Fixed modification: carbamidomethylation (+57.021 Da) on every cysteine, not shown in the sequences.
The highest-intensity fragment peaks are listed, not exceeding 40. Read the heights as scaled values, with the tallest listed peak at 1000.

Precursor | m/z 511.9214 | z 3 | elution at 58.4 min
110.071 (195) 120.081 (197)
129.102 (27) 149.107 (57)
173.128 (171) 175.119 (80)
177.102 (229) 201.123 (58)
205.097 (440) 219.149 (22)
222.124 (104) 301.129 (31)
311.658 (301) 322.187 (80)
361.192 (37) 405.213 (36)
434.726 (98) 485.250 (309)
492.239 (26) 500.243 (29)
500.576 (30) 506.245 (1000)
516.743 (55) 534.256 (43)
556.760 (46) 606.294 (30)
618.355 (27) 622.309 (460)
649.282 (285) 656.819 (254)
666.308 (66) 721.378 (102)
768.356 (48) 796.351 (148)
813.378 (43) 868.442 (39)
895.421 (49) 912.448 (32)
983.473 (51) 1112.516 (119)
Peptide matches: unknown
Neutral mass: 1532.742 Da

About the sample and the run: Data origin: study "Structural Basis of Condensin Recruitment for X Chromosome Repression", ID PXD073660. The sample derives from Caenorhabditis elegans. The protease used was trypsin. The measurements were made on Orbitrap Ascend.